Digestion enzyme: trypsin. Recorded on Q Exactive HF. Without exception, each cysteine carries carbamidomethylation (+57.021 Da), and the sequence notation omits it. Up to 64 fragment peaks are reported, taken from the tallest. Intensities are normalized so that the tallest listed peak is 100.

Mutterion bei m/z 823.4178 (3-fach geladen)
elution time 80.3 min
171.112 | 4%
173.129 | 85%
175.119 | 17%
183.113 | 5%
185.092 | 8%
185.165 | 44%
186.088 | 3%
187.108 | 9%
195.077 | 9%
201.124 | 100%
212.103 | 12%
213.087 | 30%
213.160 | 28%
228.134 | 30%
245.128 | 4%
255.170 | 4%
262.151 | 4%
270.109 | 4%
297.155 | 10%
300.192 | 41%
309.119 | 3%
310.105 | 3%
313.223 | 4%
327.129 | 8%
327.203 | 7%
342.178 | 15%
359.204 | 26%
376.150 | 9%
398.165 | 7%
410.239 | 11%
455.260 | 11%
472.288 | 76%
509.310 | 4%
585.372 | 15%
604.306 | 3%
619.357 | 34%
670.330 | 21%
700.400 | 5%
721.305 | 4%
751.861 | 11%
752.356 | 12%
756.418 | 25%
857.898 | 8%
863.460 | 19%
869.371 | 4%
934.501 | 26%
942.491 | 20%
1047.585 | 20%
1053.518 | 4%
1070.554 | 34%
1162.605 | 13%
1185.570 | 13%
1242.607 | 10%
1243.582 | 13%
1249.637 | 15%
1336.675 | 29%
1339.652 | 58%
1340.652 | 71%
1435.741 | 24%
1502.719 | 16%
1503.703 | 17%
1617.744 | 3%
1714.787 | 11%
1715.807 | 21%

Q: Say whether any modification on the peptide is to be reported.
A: No, none to report.

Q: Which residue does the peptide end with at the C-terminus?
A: R, that is, arginine.

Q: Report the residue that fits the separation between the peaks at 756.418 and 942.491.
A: The gap comes to 186.073. The residue that fits is tryptophan (W), residue mass 186.079.

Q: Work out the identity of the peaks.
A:
| m/z | ion |
|---|---|
| 175.119 | y1 +R |
| 262.151 | y2 +S |
| 472.288 | y4 +PL |
| 619.357 | y5 +F |
| 756.418 | y6 +H |
| 942.491 | y7 +W |
| 1070.554 | y8 +Q |
| 1185.570 | y9 +D |
| 1242.607 | y10 +G |
| 1339.652 | y11 +P |
| 670.330 | y11^2 |
| 1502.719 | y12 +Y |
| 751.861 | y12^2 |
| 1617.744 | y13 +D |
| 1714.787 | y14 +P |
| 857.898 | y14^2 |
| 201.124 | b2 +TV |
| 300.192 | b3 +V |
| 245.128 | y2-NH3 |
| 455.260 | y4-NH3 |
| 228.134 | y4-NH3^2 |
| 1053.518 | y8-NH3 |
| 183.113 | b2-H2O |
| 509.310 | b6-H2O |
| 173.129 | a2 |
| 171.112 | int(IG) |
| 185.092 | int(PD-CO) |
| 185.165 | int(VI-CO) |
| 212.103 | int(NP) |
| 213.087 | int(PD) |
| 213.160 | int(VI) |
| 270.109 | int(PGD) |
| 327.129 | int(NPD) |
| 327.203 | int(VIGG) |
| 342.178 | int(GGLN) |
| 376.150 | int(PDY) |
| 398.165 | int(PGDQ) |
| 721.305 | int(PGDQWH) |
| 752.356 | y12^2 isotope |
| 1340.652 | y11 isotope |

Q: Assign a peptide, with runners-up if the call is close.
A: TVVIGGLNPDYPGDQWHFPLSR
Probability: 0.99

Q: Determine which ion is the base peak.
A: At m/z 201.124 the ion is b2, which denotes the first 2 residues (TV), charge 1+.

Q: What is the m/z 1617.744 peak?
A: m/z 1617.744 is labelled y13, which refers to the last 13 residues (DYPGDQWHFPLSR), charge 1+.